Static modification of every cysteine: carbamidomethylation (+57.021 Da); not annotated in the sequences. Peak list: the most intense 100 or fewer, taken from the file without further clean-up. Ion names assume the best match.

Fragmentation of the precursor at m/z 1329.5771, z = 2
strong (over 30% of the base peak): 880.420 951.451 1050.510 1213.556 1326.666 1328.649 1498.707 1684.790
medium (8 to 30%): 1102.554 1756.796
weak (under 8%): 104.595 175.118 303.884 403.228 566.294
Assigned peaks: y1+ 175.118 | y3+ 403.228 | y4+ 566.294 | y7+ 880.420 | y8+ 951.451 | y9+ 1050.510 | y11+ 1326.666 | y13+ 1498.707 | y15+ 1684.790
Assignment: GDGLDSNEDAGEGDLYVAGQEYLDR
Match confidence: 90%
Mods: none
Precursor mass error: +1.2 ppm
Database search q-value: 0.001
Protein match: TOG domain-containing protein (PPAR00522_LOCUS16125, A0A7S0VCH6)
Location: 336-360
Observed mass: 2657.140 Da

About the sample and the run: Sample origin: Polytomella sp. SAG 198.80. The sample: strain: SAG 198.80; material: cells; medium: HBP medium with butyrate (1 gC/L); time: exponential growth phase. Enzyme used for proteolysis: trypsin. The mass spectrometer was Q Exactive HF.